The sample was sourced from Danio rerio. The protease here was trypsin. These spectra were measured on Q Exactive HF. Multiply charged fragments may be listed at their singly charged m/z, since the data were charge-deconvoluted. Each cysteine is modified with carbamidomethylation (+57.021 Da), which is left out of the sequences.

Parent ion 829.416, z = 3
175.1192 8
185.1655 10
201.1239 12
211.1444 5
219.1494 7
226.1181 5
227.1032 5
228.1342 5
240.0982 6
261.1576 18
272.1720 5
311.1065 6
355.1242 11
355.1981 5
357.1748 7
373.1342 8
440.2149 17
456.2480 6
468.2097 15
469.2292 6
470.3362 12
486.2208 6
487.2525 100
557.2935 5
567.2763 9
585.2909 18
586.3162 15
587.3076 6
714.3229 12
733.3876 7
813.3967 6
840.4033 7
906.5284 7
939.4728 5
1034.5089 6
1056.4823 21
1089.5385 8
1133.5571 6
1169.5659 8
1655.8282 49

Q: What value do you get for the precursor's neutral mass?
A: Taking the proton mass 1.00728 off the m/z and then multiplying by 3 gives 2485.226 Da.

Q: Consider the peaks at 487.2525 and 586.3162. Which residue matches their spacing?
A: The observed gap, 99.0637, agrees with the residue mass of valine (V), 99.0684.

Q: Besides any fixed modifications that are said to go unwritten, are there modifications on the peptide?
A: None.

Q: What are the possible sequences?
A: EQDIVPTGVTEEVNELFVPENK
Probability: 0.99

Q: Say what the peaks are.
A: {"487.2525": "y4", "261.1576": "y2", "585.2909": "b5", "440.2149": "internal-VPEN", "586.3162": "y5", "468.2097": "b4-H2O", "201.1239": "internal-VT", "355.1242": "b3-H2O", "567.2763": "b5-H2O", "1169.5659": "b11", "1089.5385": "y9", "373.1342": "b3", "733.3876": "y6", "357.1748": "internal-QDI", "840.4033": "b8", "456.2480": "internal-QDIV", "486.2208": "b4", "240.0982": "b2-H2O", "355.1981": "internal-VPTG", "227.1032": "internal-PE", "557.2935": "a5", "939.4728": "b9"}

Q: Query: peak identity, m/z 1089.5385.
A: The ion y9 accounts for m/z 1089.5385: the last 9 residues (NELFVPENK), charge 1+.